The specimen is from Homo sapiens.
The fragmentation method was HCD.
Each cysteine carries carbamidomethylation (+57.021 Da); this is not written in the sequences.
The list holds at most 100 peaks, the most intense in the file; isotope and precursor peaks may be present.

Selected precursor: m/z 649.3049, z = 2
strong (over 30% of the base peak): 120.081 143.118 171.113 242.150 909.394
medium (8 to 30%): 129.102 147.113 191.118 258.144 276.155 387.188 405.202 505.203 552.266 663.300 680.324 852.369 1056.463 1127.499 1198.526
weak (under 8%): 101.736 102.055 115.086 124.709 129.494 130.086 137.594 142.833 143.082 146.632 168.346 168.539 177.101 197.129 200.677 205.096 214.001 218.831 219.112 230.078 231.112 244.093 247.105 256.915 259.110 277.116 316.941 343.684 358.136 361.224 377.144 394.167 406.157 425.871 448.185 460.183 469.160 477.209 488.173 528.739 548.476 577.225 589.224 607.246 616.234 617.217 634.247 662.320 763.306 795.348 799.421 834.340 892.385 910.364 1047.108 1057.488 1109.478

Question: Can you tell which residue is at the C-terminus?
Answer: Lysine, K.

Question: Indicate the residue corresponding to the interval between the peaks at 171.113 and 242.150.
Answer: The distance between the peaks is 71.037, which fits the residue mass of alanine (A), 71.037.

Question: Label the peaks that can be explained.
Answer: 102.055 = E immonium | 115.086 = internal AA-CO | 120.081 = F immonium | 129.102 = y1-H2O | 130.086 = y1-NH3 | 143.082 = internal AA | 143.118 = a2 | 147.113 = y1 | 171.113 = b2 | 177.101 = internal FG-CO | 191.118 = internal AF-CO | 205.096 = internal FG | 219.112 = internal AF | 230.078 = internal GGD | 242.150 = b3 | 244.093 = internal DQ | 258.144 = y2-H2O | 276.155 = y2 | 277.116 = internal FE | 358.136 = internal GGDQ | 377.144 = internal FGGD | 387.188 = y3-H2O | 405.202 = y3 | 448.185 = internal GDQF | 528.739 = y9++ | 552.266 = y4 | 662.320 = y5-H2O | 663.300 = y5-NH3 | 680.324 = y5 | 795.348 = y6 | 852.369 = y7 | 909.394 = y8 | 1056.463 = y9 | 1127.499 = y10 | 1198.526 = y11

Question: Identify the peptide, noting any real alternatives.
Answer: VAAFGGDQFEEK [confident, 99%]

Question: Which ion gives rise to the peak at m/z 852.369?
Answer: The ion y7 accounts for m/z 852.369: the last 7 residues (GDQFEEK), charge 1+.

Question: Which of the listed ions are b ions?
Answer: b2 and b3.

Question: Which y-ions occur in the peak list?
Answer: y1, y2, y3, y4, y5, y6, y7, y8, y9, y10 and y11.